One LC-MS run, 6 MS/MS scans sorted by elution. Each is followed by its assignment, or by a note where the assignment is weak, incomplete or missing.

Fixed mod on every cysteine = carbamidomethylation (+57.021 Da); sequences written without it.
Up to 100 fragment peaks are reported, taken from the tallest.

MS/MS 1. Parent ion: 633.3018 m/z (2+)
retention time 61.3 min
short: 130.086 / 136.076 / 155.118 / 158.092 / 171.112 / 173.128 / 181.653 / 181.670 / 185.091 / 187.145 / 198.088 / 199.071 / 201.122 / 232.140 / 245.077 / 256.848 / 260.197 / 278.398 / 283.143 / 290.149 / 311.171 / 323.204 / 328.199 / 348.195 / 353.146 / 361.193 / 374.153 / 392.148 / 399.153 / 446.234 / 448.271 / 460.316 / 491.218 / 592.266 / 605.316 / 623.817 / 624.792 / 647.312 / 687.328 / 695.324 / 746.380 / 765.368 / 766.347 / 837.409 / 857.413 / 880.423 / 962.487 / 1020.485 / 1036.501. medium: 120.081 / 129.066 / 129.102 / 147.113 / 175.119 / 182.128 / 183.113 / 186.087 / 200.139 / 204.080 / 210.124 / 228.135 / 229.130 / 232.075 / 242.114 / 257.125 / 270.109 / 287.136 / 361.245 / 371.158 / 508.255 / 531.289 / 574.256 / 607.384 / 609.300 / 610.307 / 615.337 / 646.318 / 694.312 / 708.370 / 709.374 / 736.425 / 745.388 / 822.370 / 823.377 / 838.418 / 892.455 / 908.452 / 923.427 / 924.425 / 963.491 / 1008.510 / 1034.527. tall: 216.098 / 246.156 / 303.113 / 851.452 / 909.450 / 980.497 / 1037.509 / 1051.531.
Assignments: 175.119 (y1+ +R) | 232.140 (y2+ +G) | 531.289 (y5+ +GIE) | 646.318 (y6+ +N(deam)) | 745.388 (y7+ +V) | 892.455 (y8+ +F) | 963.491 (y9+ +A) | 1034.527 (y10+ +A) | 232.075 (b2+ +CA) | 303.113 (b3+ +A) | 374.153 (b4+ +A) | 158.092 (y1-NH3+) | 204.080 (a2+) | 624.792 (precursor-NH3++) | 120.081 (imm. F)
Best candidate: CAAAFVN(deam)GIEGR
Match probability: 99%
Other contenders: n/a
Monoisotopic mass: 1264.5870 Da | Protein: Probable oxidoreductase (Rv2129c, O33263) | Protein positions: 221-232 | Measured neutral mass: 1264.589 Da

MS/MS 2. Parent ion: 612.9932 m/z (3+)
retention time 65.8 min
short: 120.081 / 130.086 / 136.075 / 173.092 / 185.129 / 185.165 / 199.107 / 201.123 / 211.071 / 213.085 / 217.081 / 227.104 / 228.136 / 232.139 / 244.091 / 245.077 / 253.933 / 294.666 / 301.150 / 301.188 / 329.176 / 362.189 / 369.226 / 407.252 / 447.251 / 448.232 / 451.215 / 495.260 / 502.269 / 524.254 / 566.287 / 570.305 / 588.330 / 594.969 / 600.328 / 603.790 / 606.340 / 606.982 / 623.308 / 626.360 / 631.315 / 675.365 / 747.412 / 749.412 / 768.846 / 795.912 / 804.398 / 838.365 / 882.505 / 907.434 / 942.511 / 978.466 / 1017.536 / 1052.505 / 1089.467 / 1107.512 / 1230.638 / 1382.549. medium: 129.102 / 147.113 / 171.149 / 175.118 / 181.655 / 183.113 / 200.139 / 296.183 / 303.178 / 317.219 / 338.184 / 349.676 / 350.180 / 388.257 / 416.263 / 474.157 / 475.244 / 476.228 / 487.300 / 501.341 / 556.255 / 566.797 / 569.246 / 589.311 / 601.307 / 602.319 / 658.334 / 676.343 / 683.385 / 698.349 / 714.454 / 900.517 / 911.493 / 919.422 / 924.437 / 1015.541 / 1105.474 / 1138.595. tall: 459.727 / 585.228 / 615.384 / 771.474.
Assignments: 147.113 (y1+ +K) | 317.219 (y3+ +GI) | 388.257 (y4+ +A) | 501.341 (y5+ +L) | 615.384 (y6+ +N) | 714.454 (y7+ +V) | 771.474 (y8+ +G) | 900.517 (y9+ +E) | 1015.541 (y10+ +D) | 1230.638 (y12+ +SQ) | 228.136 (b2+ +QV) | 606.340 (b5+ +QHL) | 129.102 (y1-H2O+) | 130.086 (y1-NH3+) | 882.505 (y9-H2O+) | 795.912 (y15-H2O++) | 338.184 (b3-H2O+) | 475.244 (b4-H2O+) | 476.228 (b4-NH3+) | 588.330 (b5-H2O+) | 589.311 (b5-NH3+) | 294.666 (b5-H2O++) | 675.365 (b6-H2O+) | 676.343 (b6-NH3+) | 804.398 (b7-NH3+) | 919.422 (b8-NH3+) | 459.727 (b8-H2O++) | 524.254 (b9-H2O++) | 200.139 (a2+) | 606.982 (precursor-NH3+++)
Best candidate: QVQHLSQDEGVNLAGIK selected as M+1
Match probability: 99%
Other contenders: n/a
Monoisotopic mass: 1834.9537 Da | Protein: Probable heat shock protein transcriptional repressor HspR (MerR family) (hspR, O06302) | Protein positions: 60-76 | Measured neutral mass: 1835.958 Da (M+1 peak)

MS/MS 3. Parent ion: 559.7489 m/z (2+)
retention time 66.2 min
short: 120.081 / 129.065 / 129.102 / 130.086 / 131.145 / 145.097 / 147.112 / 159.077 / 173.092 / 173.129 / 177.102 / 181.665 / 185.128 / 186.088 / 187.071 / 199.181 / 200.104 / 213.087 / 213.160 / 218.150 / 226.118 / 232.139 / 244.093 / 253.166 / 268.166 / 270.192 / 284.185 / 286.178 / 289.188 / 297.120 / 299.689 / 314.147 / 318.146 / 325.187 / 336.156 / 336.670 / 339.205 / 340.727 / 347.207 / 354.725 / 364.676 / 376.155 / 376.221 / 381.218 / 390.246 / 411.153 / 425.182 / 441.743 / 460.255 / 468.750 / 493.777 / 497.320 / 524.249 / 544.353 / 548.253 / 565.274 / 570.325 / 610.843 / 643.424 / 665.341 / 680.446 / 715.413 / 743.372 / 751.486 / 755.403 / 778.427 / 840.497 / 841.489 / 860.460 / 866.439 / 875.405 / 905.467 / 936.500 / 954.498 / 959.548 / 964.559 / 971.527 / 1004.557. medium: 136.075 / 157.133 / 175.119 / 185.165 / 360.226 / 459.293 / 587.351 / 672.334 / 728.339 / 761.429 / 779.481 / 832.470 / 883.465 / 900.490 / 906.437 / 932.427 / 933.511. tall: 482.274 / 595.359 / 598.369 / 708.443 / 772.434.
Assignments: 175.119 (y1+ +R) | 347.207 (y3+ +AT) | 565.274 (y4+ +W(diox)) | 728.339 (y5+ +Y) | 364.676 (y5++) | 875.405 (y6+ +F) | 932.427 (y7+ +G) | 187.071 (b2+ +DA) | 244.093 (b3+ +G) | 548.253 (y4-NH3+) | 159.077 (a2+) | 120.081 (imm. F) | 136.075 (imm. Y)
Best candidate: DAGFYW(diox)ATR
Match probability: 40%
Other contenders: n/a
Measured neutral mass: 1117.483 Da

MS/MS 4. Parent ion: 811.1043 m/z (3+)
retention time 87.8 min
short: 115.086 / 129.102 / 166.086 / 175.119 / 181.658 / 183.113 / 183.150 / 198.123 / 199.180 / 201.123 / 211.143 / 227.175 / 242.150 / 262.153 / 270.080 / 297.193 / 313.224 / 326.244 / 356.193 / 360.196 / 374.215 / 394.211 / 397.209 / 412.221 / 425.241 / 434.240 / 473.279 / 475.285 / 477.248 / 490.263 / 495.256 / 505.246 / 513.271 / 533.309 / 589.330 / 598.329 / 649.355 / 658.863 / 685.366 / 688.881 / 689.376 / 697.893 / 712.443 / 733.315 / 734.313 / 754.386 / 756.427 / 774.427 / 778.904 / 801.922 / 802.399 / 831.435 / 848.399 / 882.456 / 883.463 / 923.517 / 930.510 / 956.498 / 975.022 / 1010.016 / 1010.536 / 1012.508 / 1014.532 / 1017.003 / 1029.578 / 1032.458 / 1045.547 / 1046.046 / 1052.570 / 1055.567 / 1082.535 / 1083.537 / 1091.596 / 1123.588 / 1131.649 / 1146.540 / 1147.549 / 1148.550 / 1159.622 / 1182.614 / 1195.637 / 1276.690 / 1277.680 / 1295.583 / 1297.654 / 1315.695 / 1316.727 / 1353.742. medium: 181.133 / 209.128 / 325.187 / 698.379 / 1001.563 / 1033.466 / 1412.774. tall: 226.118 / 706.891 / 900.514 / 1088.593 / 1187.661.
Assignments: 175.119 (y1+ +R) | 374.215 (y3+ +AQ) | 831.435 (y7+) | 930.510 (y8+ +V) | 1029.578 (y9+ +V) | 1353.742 (y13+) | 1010.016 (y19++) | 1045.547 (y20++ +A) | 1123.588 (y22++ +GV) | 242.150 (b3+ +LAG) | 1091.596 (y22-CH4SO++) | 1055.567 (b22-H2O++) | 1046.046 (y20++ iso1)
Best candidate: LAGVAAM(ox)NPVHGPGLVVTLQDAQR selected as M+1
Match probability: 40%
Other contenders: n/a
Measured neutral mass: 2430.291 Da (M+1 peak)

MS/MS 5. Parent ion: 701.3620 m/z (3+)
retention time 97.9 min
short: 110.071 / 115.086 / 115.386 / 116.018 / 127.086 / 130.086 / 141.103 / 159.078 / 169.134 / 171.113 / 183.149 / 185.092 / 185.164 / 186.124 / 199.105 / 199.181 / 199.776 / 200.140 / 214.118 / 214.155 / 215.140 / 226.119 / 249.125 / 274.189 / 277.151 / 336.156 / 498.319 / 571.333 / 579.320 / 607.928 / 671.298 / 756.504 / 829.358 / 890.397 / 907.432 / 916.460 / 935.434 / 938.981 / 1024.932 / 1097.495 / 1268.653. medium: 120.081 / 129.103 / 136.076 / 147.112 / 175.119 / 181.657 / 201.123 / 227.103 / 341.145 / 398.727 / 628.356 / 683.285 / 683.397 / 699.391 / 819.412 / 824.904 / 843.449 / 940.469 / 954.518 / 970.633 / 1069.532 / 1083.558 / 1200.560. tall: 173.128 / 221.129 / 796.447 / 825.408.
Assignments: 175.119 (y1+ +R) | 571.333 (y4+ +PWL) | 628.356 (y5+ +G) | 699.391 (y6+ +A) | 796.447 (y7+ +P) | 398.727 (y7++) | 954.518 (y9+ +GT) | 1083.558 (y10+ +E) | 249.125 (b2+ +TF) | 336.156 (b3+ +S) | 221.129 (a2+) | 226.119 (internal-PAG) | 120.081 (imm. F)
Best candidate: TFSATIVNPSEGTPAGPWLR selected as M+1
Match probability: 90%
Other contenders: n/a
Monoisotopic mass: 2100.0640 Da | Protein: Putative fatty-acid--CoA ligase fadD25 (fadD25, P9WQ45) | Protein positions: 428-447 | Measured neutral mass: 2101.064 Da (M+1 peak)

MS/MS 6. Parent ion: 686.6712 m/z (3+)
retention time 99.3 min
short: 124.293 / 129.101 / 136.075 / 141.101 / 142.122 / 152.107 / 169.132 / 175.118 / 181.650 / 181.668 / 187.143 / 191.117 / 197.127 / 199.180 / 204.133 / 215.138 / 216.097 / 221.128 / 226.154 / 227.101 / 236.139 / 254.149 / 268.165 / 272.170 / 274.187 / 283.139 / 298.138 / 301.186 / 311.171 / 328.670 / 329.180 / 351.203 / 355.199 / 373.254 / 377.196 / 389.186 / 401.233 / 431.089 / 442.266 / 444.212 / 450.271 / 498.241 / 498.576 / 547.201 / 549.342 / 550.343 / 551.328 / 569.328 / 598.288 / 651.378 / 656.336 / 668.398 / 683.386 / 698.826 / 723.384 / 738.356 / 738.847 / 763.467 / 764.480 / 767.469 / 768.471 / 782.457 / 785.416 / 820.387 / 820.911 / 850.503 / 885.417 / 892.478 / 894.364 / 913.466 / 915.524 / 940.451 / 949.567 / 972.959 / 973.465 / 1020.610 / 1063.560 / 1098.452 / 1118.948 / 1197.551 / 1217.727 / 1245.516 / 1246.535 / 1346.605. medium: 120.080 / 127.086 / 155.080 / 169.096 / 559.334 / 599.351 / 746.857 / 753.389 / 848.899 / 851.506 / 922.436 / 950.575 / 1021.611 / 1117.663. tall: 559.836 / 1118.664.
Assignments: 175.118 (y1+ +R) | 274.187 (y2+ +V) | 373.254 (y3+ +V) | 599.351 (y5+ +PE) | 785.416 (y7+ +AD) | 913.466 (y8+ +Q) | 746.857 (y13++) | 820.387 (y14++ +F) | 848.899 (y15++ +G) | 922.436 (y16++ +F) | 972.959 (y17++ +T) | 215.138 (b2+ +LT) | 885.417 (b8+) | 197.127 (b2-H2O+) | 187.143 (a2+) | 120.080 (imm. F) | 136.075 (imm. Y) | 973.465 (y17++ iso1)
Best candidate: LTFGFPAEPYQADPEVVR and a sodium ion in place of a proton (+21.982 Da), position not fixed by the fragments
Match probability: 90%
Other contenders: n/a
Protein: Citrate synthase 1 (gltA2, P9WPD5) | Protein positions: 203-220 | Measured neutral mass: 2056.992 Da

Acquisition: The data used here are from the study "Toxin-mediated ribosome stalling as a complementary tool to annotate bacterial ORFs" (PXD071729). Sample from Mycobacterium tuberculosis H37Rv. The peptides result from digestion with trypsin. What were the spectra measured on? Orbitrap Eclipse.